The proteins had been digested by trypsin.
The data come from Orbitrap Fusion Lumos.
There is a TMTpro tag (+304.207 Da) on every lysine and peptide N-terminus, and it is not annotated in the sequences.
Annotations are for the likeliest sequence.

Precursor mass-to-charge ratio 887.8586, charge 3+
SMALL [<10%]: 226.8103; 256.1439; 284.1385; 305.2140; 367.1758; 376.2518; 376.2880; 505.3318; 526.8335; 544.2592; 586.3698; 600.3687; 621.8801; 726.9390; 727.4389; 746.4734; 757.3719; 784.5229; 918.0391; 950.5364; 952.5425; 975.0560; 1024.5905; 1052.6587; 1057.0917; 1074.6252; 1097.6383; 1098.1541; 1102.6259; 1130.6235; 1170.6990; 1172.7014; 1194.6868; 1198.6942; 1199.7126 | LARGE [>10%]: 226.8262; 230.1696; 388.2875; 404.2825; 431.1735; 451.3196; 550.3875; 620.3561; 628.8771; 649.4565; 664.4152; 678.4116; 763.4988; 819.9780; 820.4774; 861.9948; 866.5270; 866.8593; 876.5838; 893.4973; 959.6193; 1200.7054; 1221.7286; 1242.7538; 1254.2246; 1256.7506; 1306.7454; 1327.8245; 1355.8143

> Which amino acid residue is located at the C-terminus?
Lysine, i.e. K.

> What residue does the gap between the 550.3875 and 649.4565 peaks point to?
Measured gap 99.0690 versus residue mass 99.0684: a match to valine (V).

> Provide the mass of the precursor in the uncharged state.
(m/z − 1.00728) × 3 = 2660.554 Da.

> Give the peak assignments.
y1 +K = 451.32, y2 +V = 550.39, y3 +V = 649.46, y4 +N = 763.50, y5 +I = 876.58, y8 +PWM[+15.9949] = 1306.75, b1 +V = 404.28, b2 +T = 505.33, b3 +D = 620.36, b4 +K = 1052.66, b4 2+ = 526.83, b5 2+ +F = 600.37, b6 +G = 1256.75, b6 2+ = 628.88, b7 +V = 1355.81, b7 2+ = 678.41, b8 2+ +P = 726.94, b9 2+ +W = 819.98, b10 2+ +M[+15.9949] = 893.50, y4-NH3 = 746.47, y6-CH4SO = 959.62, y8-CH4SO = 1242.75, a1 = 376.29, a7 = 1327.82, prec-CH4SO 3+ = 866.53, int. PW-CO = 256.14, int. PW = 284.14, int. PWM[+15.9949] = 431.17, int. PWM[+15.9949]I = 544.26, int. PWM[+15.9949]INV = 757.37, cleaved tag = 305.21, b8 2+ isotope = 727.44, b9 2+ isotope = 820.48, prec-CH4SO 3+ isotope = 866.86

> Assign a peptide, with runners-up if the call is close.
VTDKFGVPWM[+15.9949]INVVK
Assignment confidence: near certain